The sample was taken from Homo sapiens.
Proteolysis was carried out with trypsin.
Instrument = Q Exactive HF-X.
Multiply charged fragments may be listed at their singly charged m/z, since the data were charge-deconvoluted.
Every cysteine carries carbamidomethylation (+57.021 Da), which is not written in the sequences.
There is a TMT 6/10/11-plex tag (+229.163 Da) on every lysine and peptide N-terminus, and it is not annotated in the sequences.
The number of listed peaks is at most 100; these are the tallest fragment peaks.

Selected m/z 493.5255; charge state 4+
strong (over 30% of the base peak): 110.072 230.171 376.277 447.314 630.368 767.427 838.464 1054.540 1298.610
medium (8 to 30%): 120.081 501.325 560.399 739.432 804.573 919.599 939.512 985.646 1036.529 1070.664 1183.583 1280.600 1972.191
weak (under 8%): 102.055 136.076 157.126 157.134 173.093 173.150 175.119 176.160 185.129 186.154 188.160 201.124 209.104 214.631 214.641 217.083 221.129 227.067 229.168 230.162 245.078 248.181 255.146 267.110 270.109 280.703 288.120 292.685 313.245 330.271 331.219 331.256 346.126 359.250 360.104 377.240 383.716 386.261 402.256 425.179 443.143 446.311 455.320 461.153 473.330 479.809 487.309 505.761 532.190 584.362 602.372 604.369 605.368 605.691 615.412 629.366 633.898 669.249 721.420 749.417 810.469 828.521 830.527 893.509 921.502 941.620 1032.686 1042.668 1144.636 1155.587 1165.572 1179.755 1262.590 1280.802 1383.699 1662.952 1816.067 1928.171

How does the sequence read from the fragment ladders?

The neutral mass calculated from the precursor m/z 493.5255 and charge 4+ is 1970.073 Da.

y ladder (C-terminus first), start = water + proton (19.018):
y1 376.277: +357.259 = K(+229.16)
y2 447.314: +71.037 = A
y3 560.399: +113.085 = L/I
From the final y ion to the full peptide (MH+): 1410.68 = unidentified residues

Reading the b ions from the N-terminus, with a proton (1.007) as the start:
b1 331.219: +330.212 = T with the terminal +229.16
b2 402.256: +71.037 = A
b3 501.325: +99.069 = V
b4 630.368: +129.043 = E
b5 767.427: +137.059 = H
b6 838.464: +71.037 = A
b7 939.512: +101.048 = T
b8 1054.540: +115.028 = D
b9 1183.583: +129.043 = E
b10 1298.610: +115.027 = D

The complement of y 560.399 lies 113.08 from b 1298.610: L/I

matched_peptide = TAVEHATDEDILAK; calculated_mass = 1970.073 Da. Telling L from I takes more than these masses.

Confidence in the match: near certain
Fragment annotation:
376.277 → y1
447.314 → y2
560.399 → y3
280.703 → y3++
331.219 → b1
402.256 → b2
501.325 → b3
630.368 → b4
767.427 → b5
838.464 → b6
939.512 → b7
1054.540 → b8
1183.583 → b9
1298.610 → b10
359.250 → y1-NH3
749.417 → b5-H2O
921.502 → b7-H2O
1036.529 → b8-H2O
1165.572 → b9-H2O
1280.600 → b10-H2O
473.330 → a3
602.372 → a4
739.432 → a5
810.469 → a6
1155.587 → a9
157.134 → int. LA-CO
173.093 → int. AT
185.129 → int. LA
209.104 → int. HA
217.083 → int. TD
227.067 → int. DE-H2O
245.078 → int. DE
267.110 → int. EH
270.109 → int. ATD-H2O
288.120 → int. ATD
346.126 → int. TDE
360.104 → int. DED
425.179 → int. HATD
461.153 → int. TDED
102.055 → immonium E
110.072 → immonium H
230.171 → cleaved tag